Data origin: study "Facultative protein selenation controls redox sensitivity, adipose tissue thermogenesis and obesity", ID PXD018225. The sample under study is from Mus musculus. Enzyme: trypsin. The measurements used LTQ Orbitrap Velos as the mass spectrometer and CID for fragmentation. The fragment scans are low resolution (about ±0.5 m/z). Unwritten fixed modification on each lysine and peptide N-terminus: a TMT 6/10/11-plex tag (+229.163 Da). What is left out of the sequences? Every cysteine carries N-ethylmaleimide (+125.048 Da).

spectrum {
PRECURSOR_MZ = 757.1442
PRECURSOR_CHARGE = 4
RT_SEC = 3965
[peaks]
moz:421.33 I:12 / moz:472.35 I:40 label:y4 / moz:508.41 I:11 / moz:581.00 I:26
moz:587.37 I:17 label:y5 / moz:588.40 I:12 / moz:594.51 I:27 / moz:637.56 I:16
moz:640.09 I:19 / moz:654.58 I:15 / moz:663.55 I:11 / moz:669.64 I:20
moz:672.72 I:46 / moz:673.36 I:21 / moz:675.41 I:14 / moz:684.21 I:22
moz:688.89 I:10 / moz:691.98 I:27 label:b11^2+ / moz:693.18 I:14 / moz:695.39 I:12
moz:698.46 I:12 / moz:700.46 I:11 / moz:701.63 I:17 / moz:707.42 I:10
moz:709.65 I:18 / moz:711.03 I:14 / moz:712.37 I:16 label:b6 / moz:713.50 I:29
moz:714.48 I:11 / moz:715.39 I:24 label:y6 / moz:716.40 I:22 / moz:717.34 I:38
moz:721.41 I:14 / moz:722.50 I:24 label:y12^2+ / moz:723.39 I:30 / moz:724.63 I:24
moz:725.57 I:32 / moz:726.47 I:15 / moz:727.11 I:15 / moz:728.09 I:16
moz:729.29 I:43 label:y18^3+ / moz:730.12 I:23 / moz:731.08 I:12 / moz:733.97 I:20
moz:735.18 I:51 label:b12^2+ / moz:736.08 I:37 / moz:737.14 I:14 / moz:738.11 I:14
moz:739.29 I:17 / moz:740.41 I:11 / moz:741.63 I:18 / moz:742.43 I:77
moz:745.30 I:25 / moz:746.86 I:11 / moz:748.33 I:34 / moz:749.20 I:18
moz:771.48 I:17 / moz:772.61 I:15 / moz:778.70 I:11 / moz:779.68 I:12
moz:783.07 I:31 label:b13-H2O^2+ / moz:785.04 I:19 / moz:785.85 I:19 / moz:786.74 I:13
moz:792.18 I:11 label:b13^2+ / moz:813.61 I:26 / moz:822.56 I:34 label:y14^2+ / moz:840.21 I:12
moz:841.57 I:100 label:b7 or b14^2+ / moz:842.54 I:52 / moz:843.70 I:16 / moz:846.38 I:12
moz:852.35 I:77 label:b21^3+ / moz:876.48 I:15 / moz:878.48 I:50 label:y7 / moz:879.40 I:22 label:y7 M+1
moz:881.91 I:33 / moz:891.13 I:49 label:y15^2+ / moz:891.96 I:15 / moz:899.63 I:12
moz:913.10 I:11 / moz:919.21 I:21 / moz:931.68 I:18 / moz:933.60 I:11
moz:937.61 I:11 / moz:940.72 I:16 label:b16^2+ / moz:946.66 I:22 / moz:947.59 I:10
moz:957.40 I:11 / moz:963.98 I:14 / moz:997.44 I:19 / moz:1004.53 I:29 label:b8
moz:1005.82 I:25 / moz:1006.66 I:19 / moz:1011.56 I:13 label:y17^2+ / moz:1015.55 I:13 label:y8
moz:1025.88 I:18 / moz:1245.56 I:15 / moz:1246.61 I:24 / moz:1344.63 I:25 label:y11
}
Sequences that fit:
1. AVSGPAEYLQHSIVPTMHYQDSLPR (0.99)
Chemical formula: C132[13C]4H210N35[15N]O40S; Precursor error: +4.8 ppm; Share of listed intensity explained: 32%; Backbone bonds with an ion: 14 of 24; From protein: Carnitine O-palmitoyltransferase 2, mitochondrial (Cpt2, P52825); Position in protein: 27-51; Species: Mus musculus; Neutral mass: 3024.548 Da; Order not fixed by the main ion series: A1-A6, L9-Q10, P15-T16, S22-R25